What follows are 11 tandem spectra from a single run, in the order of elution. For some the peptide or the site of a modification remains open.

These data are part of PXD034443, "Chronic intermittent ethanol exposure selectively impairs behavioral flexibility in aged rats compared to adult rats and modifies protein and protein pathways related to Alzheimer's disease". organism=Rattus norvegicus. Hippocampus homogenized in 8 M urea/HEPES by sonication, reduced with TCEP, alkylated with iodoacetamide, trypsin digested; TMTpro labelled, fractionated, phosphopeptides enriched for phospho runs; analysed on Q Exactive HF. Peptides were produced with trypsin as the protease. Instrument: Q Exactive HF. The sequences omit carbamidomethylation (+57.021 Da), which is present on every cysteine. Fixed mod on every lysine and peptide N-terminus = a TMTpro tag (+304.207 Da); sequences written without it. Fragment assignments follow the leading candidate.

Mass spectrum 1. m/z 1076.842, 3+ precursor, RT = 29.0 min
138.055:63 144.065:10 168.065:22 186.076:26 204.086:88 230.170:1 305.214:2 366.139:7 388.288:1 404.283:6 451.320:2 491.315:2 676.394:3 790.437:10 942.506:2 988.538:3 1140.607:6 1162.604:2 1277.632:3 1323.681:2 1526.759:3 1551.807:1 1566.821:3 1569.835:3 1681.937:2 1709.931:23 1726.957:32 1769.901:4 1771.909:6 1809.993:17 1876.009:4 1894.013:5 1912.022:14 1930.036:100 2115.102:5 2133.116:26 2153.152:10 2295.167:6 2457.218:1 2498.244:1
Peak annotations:
y1 451.320
y10 1323.681
b1 404.283
b2 491.315
b4 676.394
b5 790.437
b7 988.538
b9 1162.604
oxonium HexNAc fragment 138.055
oxonium HexNAc fragment 144.065
oxonium HexNAc-2H2O 168.065
oxonium HexNAc-H2O 186.076
oxonium HexNAc 204.086
oxonium HexHexNAc 366.139
Y0 1726.957
Y1 1930.036
Y2 2133.116
Y3 2295.167
Y4 2457.218
whole tag 305.214
Rank 1: VSGQNPTSSN(HexNAc5Hex3)K [90%]
Mods: an N-glycan of composition HexNAc5Hex3 on N10 | Theoretical neutral mass: 3227.5060 Da | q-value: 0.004

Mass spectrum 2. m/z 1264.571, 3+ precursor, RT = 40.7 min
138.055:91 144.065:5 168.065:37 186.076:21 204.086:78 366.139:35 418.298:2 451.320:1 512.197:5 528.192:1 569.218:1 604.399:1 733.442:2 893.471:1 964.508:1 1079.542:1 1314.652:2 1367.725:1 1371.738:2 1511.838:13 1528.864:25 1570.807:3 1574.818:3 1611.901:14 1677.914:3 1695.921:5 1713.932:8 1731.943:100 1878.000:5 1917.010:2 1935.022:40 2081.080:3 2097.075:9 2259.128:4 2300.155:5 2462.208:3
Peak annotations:
y1 451.320
b1 418.298
b3 604.399
b4 733.442
b5 893.471
b6 964.508
oxonium HexNAc fragment 138.055
oxonium HexNAc fragment 144.065
oxonium HexNAc-2H2O 168.065
oxonium HexNAc-H2O 186.076
oxonium HexNAc 204.086
oxonium HexHexNAc 366.139
oxonium HexHexNAcFuc 512.197
oxonium Hex2HexNAc 528.192
Y0 1528.864
Y1 1731.943
Y1+Fuc 1878.000
Y2 1935.022
Y2+Fuc 2081.080
Y3 2097.075
Y4 2259.128
Rank 1: LSVECANK plus an N-glycan near 2263 Da; its composition is open [90%]

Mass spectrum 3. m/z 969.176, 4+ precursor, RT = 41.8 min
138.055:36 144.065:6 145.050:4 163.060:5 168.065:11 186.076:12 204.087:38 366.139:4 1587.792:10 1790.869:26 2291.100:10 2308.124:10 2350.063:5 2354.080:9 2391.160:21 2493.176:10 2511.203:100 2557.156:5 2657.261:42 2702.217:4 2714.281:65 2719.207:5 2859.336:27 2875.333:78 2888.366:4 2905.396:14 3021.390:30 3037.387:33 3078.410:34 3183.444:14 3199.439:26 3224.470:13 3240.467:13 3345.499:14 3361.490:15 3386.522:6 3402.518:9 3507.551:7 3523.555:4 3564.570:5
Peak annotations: no ion series assigned
Rank 1: none found

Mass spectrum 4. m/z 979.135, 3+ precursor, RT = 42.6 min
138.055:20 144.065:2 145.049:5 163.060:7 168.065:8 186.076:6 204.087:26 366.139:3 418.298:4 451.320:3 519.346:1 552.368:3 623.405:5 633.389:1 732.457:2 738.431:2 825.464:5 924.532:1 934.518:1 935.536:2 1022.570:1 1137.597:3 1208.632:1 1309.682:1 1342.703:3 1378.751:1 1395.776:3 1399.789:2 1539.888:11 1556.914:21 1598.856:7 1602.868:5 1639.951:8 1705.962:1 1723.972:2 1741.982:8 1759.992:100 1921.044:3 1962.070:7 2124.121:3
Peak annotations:
y1 451.320
y2 552.368
y3 623.405
y4 738.431
y5 825.464
y6 924.532
b1 418.298
b2 519.346
b3 633.389
b4 732.457
b6 934.518
oxonium HexNAc fragment 138.055
oxonium HexNAc fragment 144.065
oxonium HexNAc-2H2O 168.065
oxonium HexNAc-H2O 186.076
oxonium HexNAc 204.087
oxonium HexHexNAc 366.139
Y0 1556.914
Y1 1759.992
Rank 1: ITN(HexNAc2Hex6)VSDATK [90%]
Mods: an N-glycan of composition HexNAc2Hex6 on N3 | Theoretical neutral mass: 2934.3824 Da | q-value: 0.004

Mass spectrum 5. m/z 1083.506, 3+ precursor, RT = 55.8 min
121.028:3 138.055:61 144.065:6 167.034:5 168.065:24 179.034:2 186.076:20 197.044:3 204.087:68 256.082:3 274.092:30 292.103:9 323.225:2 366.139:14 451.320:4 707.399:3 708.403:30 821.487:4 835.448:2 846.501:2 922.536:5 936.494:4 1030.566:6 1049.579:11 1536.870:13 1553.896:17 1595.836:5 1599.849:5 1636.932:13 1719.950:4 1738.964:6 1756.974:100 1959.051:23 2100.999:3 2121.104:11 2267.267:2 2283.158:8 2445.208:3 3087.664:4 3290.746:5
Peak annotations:
y1 451.320
y3 708.403
y4 821.487
y5 922.536
b6 846.501
oxonium HexNAc fragment 138.055
oxonium HexNAc fragment 144.065
oxonium HexNAc-2H2O 168.065
oxonium HexNAc-H2O 186.076
oxonium HexNAc 204.087
oxonium NeuAc-H2O 274.092
oxonium NeuAc 292.103
oxonium HexHexNAc 366.139
Y0 1553.896
Y1 1756.974
Rank 1: GGNVTLPCK carrying about 1695 Da of N-glycan of unsettled composition [90%]

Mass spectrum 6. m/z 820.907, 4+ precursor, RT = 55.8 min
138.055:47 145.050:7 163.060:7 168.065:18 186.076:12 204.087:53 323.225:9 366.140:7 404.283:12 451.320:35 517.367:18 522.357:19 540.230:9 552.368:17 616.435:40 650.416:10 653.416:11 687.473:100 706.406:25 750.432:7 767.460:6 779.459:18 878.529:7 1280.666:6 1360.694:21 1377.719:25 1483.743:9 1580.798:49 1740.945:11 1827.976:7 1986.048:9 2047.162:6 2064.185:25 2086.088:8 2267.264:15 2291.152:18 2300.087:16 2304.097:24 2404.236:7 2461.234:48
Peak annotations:
y1 451.320
y2 552.368
y3 653.416
y4 767.460
y9 1280.666
y10 1377.719
b1 404.283
b2 517.367
b3 616.435
b4 687.473
y4-NH3 750.432
y10-NH3 1360.694
oxonium HexNAc fragment 138.055
oxonium HexNAc-2H2O 168.065
oxonium HexNAc-H2O 186.076
oxonium HexNAc 204.087
oxonium HexHexNAc 366.140
Y0 2064.185
Y1 2267.264
int(PPSEE) 540.230
Rank 1: VLVAPPSEEAN(HexNAc2Hex5)TTK [90%]
Mods: an N-glycan of composition HexNAc2Hex5 on N11 | Theoretical neutral mass: 3279.5988 Da | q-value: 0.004

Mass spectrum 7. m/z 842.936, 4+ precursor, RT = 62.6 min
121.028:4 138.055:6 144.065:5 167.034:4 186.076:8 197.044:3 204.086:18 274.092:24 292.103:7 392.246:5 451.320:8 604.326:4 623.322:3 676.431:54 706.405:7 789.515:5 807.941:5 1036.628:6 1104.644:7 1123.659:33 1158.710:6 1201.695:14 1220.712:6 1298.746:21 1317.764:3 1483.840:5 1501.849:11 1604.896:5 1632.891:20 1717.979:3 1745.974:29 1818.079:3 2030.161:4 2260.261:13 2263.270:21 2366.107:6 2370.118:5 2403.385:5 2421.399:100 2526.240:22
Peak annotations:
y1 451.320
y3 676.431
y4 789.515
y7 1104.644
y8 1201.695
y9 1298.746
y11 1818.079
y13 2030.161
b1 392.246
b3 604.326
b4 1036.628
b5 1123.659
b6 1220.712
b7 1317.764
b9 1501.849
b10 1632.891
b11 1745.974
b9-H2O 1483.840
b10-H2O²⁺ 807.941
a10 1604.896
a11 1717.979
oxonium HexNAc fragment 138.055
oxonium HexNAc fragment 144.065
oxonium HexNAc-H2O 186.076
oxonium HexNAc 204.086
oxonium NeuAc-H2O 274.092
oxonium NeuAc 292.103
Y0 2421.399
int(PPPSML) 623.322
Rank 1: SPDKSPPPSMLPQK with O-linked sugar of composition HexNAc1Hex1NeuAc2 (+947.323 Da) (unlocalised) [90%]

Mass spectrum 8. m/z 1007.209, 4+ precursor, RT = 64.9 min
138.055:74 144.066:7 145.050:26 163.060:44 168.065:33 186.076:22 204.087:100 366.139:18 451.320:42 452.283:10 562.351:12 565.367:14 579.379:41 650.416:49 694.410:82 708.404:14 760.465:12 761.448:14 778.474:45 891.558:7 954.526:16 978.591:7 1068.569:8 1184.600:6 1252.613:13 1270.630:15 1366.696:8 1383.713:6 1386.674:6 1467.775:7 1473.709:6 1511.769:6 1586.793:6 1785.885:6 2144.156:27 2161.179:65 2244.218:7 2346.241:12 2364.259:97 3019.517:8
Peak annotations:
y1 451.320
y2 579.379
y3 650.416
y4 778.474
y5 891.558
y6 978.591
y10 1467.775
b1 452.283
b2 565.367
b3 694.410
b5 954.526
b6 1068.569
b8 1270.630
b9 1383.713
b10 1511.769
y2-NH3 562.351
y4-H2O 760.465
y4-NH3 761.448
b8-H2O 1252.613
b9-NH3 1366.696
oxonium HexNAc fragment 138.055
oxonium HexNAc fragment 144.066
oxonium HexNAc-2H2O 168.065
oxonium HexNAc-H2O 186.076
oxonium HexNAc 204.087
oxonium HexHexNAc 366.139
Y0 2161.179
Y1 2364.259
Rank 1: FLEPYN(HexNAc2Hex9)DSIQAQK [90%]
Mods: an N-glycan of composition HexNAc2Hex9 on N6 | Theoretical neutral mass: 4024.8054 Da | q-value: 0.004

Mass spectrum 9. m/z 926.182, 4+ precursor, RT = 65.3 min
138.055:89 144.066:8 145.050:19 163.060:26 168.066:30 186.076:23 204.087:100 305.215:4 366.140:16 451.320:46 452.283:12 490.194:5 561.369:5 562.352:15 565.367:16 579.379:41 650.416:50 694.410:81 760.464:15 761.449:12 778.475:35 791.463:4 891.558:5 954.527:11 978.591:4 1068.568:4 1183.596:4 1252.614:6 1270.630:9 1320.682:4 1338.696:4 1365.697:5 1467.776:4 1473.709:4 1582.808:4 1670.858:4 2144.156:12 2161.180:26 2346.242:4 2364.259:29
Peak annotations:
y1 451.320
y2 579.379
y3 650.416
y4 778.475
y5 891.558
y6 978.591
y10 1467.776
b1 452.283
b2 565.367
b3 694.410
b4 791.463
b5 954.527
b6 1068.568
b7 1183.596
b8 1270.630
b11 1582.808
y2-H2O 561.369
y2-NH3 562.352
y4-H2O 760.464
y4-NH3 761.449
b8-H2O 1252.614
b9-H2O 1365.697
oxonium HexNAc fragment 138.055
oxonium HexNAc fragment 144.066
oxonium HexNAc-2H2O 168.066
oxonium HexNAc-H2O 186.076
oxonium HexNAc 204.087
oxonium HexHexNAc 366.140
Y0 2161.180
Y1 2364.259
int(PYND) 490.194
whole tag 305.215
Rank 1: FLEPYN(HexNAc2Hex7)DSIQAQK [90%]
Mods: an N-glycan of composition HexNAc2Hex7 on N6 | Theoretical neutral mass: 3700.6997 Da | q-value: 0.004

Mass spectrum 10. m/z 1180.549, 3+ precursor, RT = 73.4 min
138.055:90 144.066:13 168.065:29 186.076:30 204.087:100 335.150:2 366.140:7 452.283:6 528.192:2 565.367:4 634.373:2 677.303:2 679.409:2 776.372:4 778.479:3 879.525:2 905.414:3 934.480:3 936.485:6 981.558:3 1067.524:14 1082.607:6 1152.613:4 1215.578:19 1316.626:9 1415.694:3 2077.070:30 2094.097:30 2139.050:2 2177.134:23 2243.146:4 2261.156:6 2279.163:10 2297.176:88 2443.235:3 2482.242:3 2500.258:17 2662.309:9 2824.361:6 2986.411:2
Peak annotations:
y2 335.150
y5 677.303
y6 776.372
y7 905.414
y10 1215.578
y11 1316.626
y12 1415.694
b1 452.283
b2 565.367
b3 679.409
b4 778.479
b5 879.525
oxonium HexNAc fragment 138.055
oxonium HexNAc fragment 144.066
oxonium HexNAc-2H2O 168.065
oxonium HexNAc-H2O 186.076
oxonium HexNAc 204.087
oxonium HexHexNAc 366.140
oxonium Hex2HexNAc 528.192
Y0 2094.097
Y1 2297.176
Y1+Fuc 2443.235
Y2 2500.258
Y3 2662.309
Y4 2824.361
Y5 2986.411
Rank 1: FLN(HexNAc4Hex3Fuc1)VTPNVEVNVECR at M+1 [90%]
Mods: an N-glycan of composition HexNAc4Hex3Fuc1 on N3 | Theoretical neutral mass: 3537.6239 Da | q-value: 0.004

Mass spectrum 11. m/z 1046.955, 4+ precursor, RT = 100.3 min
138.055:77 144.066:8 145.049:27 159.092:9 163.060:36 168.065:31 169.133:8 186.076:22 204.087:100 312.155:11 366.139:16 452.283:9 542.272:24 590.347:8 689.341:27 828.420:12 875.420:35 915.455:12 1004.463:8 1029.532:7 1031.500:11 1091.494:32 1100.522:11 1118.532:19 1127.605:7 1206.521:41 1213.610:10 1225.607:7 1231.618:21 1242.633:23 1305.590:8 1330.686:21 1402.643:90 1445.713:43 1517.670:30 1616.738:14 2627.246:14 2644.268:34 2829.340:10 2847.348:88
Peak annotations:
y4 542.272
y5 689.341
y6 875.420
y7 1004.463
y8 1091.494
y9 1206.521
y10 1305.590
y11 1402.643
y12 1517.670
y13 1616.738
b1 452.283
b4 828.420
b5 915.455
b7 1127.605
b8 1242.633
b8-NH3 1225.607
oxonium HexNAc fragment 138.055
oxonium HexNAc fragment 144.066
oxonium HexNAc-2H2O 168.065
oxonium HexNAc-H2O 186.076
oxonium HexNAc 204.087
oxonium HexHexNAc 366.139
Y0 2644.268
Y1 2847.348
int(VDP) 312.155
W immonium 159.092
Rank 1: FFN(HexNAc2Hex7)DSIVDPVDSEWFGFYR [90%]
Mods: an N-glycan of composition HexNAc2Hex7 on N3 | Theoretical neutral mass: 4183.7892 Da | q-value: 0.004